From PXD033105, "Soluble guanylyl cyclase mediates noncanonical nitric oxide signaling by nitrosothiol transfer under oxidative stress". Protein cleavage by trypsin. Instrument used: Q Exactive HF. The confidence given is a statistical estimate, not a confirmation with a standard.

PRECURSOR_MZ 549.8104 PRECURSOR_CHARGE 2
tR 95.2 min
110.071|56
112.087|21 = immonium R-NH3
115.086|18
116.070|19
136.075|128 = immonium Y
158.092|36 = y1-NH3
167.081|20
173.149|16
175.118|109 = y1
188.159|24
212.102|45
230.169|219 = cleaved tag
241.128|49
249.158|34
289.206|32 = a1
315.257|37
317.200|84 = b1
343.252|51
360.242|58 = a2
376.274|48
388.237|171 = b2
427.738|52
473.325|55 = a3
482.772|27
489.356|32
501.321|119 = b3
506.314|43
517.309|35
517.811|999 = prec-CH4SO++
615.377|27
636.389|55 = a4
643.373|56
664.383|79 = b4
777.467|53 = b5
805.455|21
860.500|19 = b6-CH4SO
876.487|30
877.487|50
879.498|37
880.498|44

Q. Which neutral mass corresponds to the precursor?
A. Take the m/z, subtract 1.00728, multiply what remains by 2, and you get 1097.606 Da.

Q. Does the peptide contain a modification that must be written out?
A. Yes, it is modified: a TMT 6/10/11-plex tag on the N-terminus and oxidation on M6.

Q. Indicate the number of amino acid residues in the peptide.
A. Its length is 7 residues.

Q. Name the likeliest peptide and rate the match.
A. [TMT6plex]-SAIYLM[Oxidation]R (99%)

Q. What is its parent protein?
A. T-cell immunomodulatory protein (Itfg1, Q99KW9, Mus musculus), residues 286 to 292 (not unique: other genes encoding it, 1).